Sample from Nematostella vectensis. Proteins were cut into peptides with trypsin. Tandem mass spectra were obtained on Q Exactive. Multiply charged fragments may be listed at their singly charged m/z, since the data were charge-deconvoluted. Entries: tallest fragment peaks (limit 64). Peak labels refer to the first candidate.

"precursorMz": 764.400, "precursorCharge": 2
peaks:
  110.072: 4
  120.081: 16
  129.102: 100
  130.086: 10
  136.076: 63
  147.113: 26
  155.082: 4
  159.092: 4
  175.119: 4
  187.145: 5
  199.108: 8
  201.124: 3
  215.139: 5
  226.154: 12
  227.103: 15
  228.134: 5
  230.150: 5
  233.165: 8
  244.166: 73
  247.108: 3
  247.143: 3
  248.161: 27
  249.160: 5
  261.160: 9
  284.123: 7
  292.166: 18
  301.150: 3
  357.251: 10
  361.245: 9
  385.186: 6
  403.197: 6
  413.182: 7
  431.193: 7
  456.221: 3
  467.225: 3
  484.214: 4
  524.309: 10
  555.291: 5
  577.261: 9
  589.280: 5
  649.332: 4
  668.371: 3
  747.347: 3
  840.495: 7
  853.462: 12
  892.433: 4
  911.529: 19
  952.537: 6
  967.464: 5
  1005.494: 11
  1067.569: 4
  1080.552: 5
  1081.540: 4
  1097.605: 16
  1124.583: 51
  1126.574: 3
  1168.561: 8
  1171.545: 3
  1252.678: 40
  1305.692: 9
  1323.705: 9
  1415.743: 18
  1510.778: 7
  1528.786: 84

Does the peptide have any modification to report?
No, nothing to report.

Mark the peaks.
147.113 -> y1 +K, 244.166 -> y2 +P, 357.251 -> y3 +I, 840.495 -> y7, 911.529 -> y8 +A, 1097.605 -> y9 +W, 1323.705 -> y11 +PE, 431.193 -> b4, 1171.545 -> b10, 129.102 -> y1-H2O, 130.086 -> y1-NH3, 226.154 -> y2-H2O, 1305.692 -> y11-H2O, 413.182 -> b4-H2O, 403.197 -> a4, 284.123 -> GPE internal, 385.186 -> QQQ internal, 456.221 -> AQQQ internal, 120.081 -> immonium F, 159.092 -> immonium W

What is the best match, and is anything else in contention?
1. FGPEWAQQQVIPK (high)

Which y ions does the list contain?
y1, y2, y3, y7, y8, y9 and y11.